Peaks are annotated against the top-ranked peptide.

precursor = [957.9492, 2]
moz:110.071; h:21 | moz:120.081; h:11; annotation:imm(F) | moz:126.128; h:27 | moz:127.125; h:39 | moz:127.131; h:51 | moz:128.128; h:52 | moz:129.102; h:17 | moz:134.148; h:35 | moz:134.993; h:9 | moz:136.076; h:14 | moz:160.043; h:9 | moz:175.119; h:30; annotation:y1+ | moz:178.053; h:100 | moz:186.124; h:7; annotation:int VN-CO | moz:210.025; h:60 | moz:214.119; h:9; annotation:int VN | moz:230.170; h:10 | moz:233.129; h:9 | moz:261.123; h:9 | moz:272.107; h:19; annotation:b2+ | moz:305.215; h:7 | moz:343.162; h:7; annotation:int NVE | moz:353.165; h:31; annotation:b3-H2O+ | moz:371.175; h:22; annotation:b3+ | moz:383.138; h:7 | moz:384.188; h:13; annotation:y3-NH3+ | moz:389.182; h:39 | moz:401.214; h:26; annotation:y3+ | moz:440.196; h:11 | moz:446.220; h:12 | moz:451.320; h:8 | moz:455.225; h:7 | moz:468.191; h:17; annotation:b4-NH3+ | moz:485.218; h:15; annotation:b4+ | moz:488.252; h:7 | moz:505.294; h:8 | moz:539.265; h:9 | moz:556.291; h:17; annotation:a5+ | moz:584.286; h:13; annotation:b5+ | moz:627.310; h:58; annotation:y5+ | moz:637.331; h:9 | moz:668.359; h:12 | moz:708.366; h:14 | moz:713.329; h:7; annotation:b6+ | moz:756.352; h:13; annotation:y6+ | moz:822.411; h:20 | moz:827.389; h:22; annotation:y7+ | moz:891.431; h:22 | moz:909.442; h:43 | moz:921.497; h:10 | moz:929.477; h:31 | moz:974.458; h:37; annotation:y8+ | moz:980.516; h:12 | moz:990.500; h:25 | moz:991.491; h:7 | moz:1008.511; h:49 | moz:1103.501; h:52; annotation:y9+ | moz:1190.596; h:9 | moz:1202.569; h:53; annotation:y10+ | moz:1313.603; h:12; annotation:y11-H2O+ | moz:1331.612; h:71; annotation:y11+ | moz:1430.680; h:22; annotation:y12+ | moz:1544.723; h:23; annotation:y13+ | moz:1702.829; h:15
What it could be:
#1 C[Pyro-carbamidomethyl]KVNVEVEFAEPEPER [0.75]
#2 another sequence or form [0.25]
Precursor neutral mass: 1913.884 Da

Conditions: Species in the dataset: Acyrthosiphon pisum and Mus musculus. The sample: material: tissue membrane protein fraction (pooled TMT mix of six tissues); tmt channels: kidney, heart, brain, liver, brown adipose tissue, white adipose tissue (2 replicates each), tissue mixture; extract: SDC-ACE enriched de-palmitoylated peptides; method: TMTpro labelling, high pH RP fractionation, Orbitrap Exploris 480, HCD; fraction: high pH fraction 02. The peptides result from digestion with trypsin. Acquired with HCD fragmentation.